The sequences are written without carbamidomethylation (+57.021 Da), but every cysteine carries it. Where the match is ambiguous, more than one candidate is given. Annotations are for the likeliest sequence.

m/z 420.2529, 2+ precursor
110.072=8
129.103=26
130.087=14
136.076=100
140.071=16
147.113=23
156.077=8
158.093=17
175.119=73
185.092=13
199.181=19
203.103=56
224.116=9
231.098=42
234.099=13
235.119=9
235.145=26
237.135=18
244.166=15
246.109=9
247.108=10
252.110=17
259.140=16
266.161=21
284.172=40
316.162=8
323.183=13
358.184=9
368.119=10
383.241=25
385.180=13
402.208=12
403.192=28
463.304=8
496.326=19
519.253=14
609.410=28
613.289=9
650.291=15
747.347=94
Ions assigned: y1 at 147.113 | y2 at 284.172 | y3 at 383.241 | y4 at 496.326 | y5 at 609.410 | b2 at 231.098 | y1-H2O at 129.103 | y1-NH3 at 130.087 | y2-H2O at 266.161 | a2 at 203.103 | int IIVH at 463.304 | immonium H at 110.072
Proposed peptide: TEIIVHK
ID confidence: confident, 99%
Precursor mass error: -0.0 ppm
Cleavages seen: 5 of 6
Order taken from the database: T1-E2

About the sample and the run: The biological source of the sample is Moorella thermoacetica ATCC 39073. The digesting enzyme was trypsin. Setup: Orbitrap Fusion Lumos, HCD.